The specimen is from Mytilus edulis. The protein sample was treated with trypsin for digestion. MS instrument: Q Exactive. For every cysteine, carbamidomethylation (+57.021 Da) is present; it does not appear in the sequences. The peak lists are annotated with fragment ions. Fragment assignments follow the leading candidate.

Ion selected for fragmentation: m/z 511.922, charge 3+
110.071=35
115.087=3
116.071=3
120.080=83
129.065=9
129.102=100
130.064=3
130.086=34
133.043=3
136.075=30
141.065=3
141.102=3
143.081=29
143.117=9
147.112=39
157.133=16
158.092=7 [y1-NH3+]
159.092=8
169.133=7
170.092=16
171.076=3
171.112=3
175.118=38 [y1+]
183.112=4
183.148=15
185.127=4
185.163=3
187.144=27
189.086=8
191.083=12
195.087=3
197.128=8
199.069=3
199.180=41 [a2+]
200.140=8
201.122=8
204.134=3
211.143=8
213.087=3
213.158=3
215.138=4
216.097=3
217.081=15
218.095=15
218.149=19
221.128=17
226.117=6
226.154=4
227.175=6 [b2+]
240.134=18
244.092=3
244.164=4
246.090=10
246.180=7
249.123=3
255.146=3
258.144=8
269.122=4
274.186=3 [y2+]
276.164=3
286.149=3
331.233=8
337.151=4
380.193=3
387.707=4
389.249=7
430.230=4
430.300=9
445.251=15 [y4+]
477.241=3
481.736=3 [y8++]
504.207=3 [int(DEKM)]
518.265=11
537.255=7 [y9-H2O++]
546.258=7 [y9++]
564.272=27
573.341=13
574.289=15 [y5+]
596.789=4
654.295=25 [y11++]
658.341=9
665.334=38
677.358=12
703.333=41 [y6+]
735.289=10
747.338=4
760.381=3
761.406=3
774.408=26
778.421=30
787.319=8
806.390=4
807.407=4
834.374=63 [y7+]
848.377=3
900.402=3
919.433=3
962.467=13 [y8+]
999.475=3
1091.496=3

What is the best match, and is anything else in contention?
LITDEKMEEGNVR - 99%